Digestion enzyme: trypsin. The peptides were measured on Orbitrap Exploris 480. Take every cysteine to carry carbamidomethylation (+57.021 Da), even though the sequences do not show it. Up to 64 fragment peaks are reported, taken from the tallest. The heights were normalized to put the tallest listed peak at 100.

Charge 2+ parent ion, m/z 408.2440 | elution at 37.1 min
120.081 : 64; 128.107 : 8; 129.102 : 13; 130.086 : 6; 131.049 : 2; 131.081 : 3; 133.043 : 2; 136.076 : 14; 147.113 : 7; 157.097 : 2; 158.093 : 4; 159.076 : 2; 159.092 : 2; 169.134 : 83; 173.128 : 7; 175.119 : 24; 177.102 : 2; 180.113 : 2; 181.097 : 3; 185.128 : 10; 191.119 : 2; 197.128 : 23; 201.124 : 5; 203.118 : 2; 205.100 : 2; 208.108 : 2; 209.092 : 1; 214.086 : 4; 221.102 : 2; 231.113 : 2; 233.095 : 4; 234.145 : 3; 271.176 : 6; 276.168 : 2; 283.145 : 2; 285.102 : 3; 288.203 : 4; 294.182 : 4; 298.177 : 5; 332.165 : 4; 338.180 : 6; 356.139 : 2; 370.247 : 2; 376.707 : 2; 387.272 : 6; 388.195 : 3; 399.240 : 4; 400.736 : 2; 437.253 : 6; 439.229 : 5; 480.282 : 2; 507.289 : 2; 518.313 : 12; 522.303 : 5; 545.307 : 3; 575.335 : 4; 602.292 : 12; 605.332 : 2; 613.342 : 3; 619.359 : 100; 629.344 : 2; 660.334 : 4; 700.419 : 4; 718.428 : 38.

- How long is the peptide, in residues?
  Residues: 7.

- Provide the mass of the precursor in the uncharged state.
  Subtract 1.00728 from the m/z and multiply the result by 2: 814.473 Da.

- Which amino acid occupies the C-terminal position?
  Arginine (R).

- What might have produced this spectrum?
  1) PVTMVLR (prob. 99%)

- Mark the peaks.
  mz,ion
175.119,y1
288.203,y2
387.272,y3
518.313,y4
619.359,y5
718.428,y6
197.128,b2
298.177,b3
158.093,y1-17
271.176,y2-17
370.247,y3-17
700.419,y6-18
169.134,a2
399.240,p-18^2
173.128,int. VT-28
201.124,int. VT
205.100,int. TM-28
233.095,int. TM
332.165,int. VTM

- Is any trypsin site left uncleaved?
  Missed cleavages: none.

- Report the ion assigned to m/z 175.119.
  The peak at m/z 175.119 is y1: the last residue (R), charge 1+.

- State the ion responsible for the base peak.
  The peak at m/z 619.359 is the ion y5, which here means the last 5 residues (TMVLR), charge 1+.

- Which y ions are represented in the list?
  y1, y2, y3, y4, y5 and y6.